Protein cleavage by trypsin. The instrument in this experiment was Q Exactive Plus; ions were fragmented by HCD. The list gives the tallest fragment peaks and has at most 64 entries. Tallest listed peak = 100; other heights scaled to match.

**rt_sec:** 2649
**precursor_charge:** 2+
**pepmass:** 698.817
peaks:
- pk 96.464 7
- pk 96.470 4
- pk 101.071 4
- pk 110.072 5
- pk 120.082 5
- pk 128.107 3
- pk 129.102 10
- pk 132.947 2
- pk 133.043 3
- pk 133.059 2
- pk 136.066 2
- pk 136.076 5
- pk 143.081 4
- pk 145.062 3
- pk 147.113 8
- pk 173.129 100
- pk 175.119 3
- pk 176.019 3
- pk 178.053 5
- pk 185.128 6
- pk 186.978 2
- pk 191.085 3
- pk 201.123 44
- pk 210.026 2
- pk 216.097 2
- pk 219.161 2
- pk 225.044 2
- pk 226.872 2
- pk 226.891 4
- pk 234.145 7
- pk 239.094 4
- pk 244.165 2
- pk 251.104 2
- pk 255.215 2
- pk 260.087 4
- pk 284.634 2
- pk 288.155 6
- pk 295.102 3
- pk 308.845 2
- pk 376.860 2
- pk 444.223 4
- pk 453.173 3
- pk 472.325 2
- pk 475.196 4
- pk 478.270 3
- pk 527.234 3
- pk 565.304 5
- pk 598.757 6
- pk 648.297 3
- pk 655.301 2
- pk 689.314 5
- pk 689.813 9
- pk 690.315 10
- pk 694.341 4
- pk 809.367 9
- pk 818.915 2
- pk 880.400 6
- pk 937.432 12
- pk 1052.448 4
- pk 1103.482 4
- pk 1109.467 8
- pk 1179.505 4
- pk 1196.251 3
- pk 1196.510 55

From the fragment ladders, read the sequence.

Precursor m/z = 698.817, charge = 2+, neutral mass = 1395.619 Da.

y series (read from the C-terminus; start 19.018, water plus a proton):
y1 147.113: +128.095 = K
y2 234.145: +87.032 = S
y4 478.270: +244.125 = perhaps F + P, or L/I + M (order unknown)
y5 565.304: +87.034 = S
y6 694.341: +129.037 = E
y7 809.367: +115.026 = D
y8 880.400: +71.033 = A
y9 937.432: +57.032 = G
y10 1052.448: +115.016 = D
y11 1109.467: +57.019 = G
y12 1196.510: +87.043 = S
The whole peptide (MH+) lies 200.12 above the last y ion, matching perhaps L/I + S, or T + V (order unknown)

b series, N-terminal end first, starting from the mass of a proton (1.007):
b2 201.123: +200.116 = perhaps L/I + S, or T + V (order unknown)
b3 288.155: +87.032 = S

Together the steps give [gap 200.116]SGDGADES[gap 244.125]SK, with each open stretch written as its mass.

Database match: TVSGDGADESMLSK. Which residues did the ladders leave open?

- TV: calculated 200.116, observed 200.116
- ML: calculated 244.125, observed 244.125
The peptide's calculated mass is 1395.619 Da.

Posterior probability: 99%
Assigned peaks: y1 = 147.113 | y2 = 234.145 | y4 = 478.270 | y5 = 565.304 | y6 = 694.341 | y7 = 809.367 | y8 = 880.400 | y9 = 937.432 | y10 = 1052.448 | y11 = 1109.467 | y12 = 1196.510 | y12^2 = 598.757 | y13^2 = 648.297 | b2 = 201.123 | b3 = 288.155 | y1-H2O = 129.102 | a2 = 173.129 | precursor-H2O^2 = 689.813 | internal SG = 145.062 | internal SGD = 260.087 | precursor-H2O^2 M+1 = 690.315